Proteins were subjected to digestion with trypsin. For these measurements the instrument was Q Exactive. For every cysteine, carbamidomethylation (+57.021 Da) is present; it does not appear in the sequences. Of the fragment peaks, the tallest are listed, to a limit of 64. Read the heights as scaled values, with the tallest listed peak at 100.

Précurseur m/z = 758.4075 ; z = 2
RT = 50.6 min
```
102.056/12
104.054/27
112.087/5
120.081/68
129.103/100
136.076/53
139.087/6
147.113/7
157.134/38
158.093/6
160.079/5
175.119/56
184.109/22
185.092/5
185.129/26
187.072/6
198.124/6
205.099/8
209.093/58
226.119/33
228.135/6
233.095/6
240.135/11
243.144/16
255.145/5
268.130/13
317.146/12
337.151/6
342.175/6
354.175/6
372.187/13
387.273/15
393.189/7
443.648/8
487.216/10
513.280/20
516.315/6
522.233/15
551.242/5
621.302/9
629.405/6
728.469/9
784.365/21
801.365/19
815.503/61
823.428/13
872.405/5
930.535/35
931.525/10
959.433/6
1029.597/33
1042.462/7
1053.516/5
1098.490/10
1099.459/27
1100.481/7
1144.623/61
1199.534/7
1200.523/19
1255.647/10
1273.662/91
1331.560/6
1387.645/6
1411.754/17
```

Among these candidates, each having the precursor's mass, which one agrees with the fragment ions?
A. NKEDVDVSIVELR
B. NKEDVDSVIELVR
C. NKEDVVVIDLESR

Which one? B, NKEDVDSVIELVR. In terms of matched b and y ions, the counts are 11 for A, 13 for B and 8 for C.

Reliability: 0.99
Fragment assignments: 175.119 is y1, 387.273 is y3, 516.315 is y4, 629.405 is y5, 728.469 is y6, 815.503 is y7, 930.535 is y8, 1029.597 is y9, 1144.623 is y10, 1273.662 is y11, 243.144 is b2, 372.187 is b3, 487.216 is b4, 158.093 is y1-NH3, 1255.647 is y11-H2O, 226.119 is b2-NH3, 354.175 is b3-H2O, 102.056 is Imm-E, 112.087 is Imm-R-NH3
Likely interfering peptide: INNCKFDEFFSAGCAPGSPR/3 at m/z 758.68, with 228.135 is b2, 513.280 is y5, 801.365 is y8, 872.405 is y9, 959.433 is y10